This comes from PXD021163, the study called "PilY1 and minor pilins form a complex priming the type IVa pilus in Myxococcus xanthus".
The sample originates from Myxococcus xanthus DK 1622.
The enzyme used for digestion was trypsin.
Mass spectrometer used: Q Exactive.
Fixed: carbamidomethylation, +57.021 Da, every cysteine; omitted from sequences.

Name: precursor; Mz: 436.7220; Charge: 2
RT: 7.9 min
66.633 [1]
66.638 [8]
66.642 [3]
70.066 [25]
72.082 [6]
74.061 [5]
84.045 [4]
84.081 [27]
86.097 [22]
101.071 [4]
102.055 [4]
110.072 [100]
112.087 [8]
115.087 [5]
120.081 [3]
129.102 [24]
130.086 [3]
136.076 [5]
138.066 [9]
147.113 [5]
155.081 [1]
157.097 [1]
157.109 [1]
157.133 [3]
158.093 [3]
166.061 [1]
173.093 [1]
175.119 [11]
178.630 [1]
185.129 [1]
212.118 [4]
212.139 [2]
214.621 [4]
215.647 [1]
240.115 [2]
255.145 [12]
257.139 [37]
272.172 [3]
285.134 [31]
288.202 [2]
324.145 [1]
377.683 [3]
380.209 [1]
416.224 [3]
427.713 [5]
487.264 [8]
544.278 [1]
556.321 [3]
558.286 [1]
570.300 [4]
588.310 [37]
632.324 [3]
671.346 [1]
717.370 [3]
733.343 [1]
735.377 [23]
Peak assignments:
- y1 +R, 175.119
- y2 +P, 272.172
- y4 +GS, 416.224
- y5 +A, 487.264
- y6 +T, 588.310
- y7 +F, 735.377
- b2 +HF, 285.134
- y1-H2O, 157.109
- y1-NH3, 158.093
- y2-NH3, 255.145
- y6-H2O, 570.300
- y7-H2O, 717.370
- a2, 257.139
- precursor-H2O²⁺, 427.713
- internal-TA-H2O, 155.081
- internal-TA, 173.093
- imm P, 70.066
- imm T, 74.061
- imm H, 110.072
- imm R-NH3, 112.087
- imm F, 120.081
Peptide: HFTAGSPR
P(correct): 0.99
PTMs: none
Formula: C38H57N13O11
Precursor mass error: -0.7 ppm
Cleavages seen: 6 of 7
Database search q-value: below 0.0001
Protein match: TonB-dependent receptor (MXAN_7331, Q1CVX9)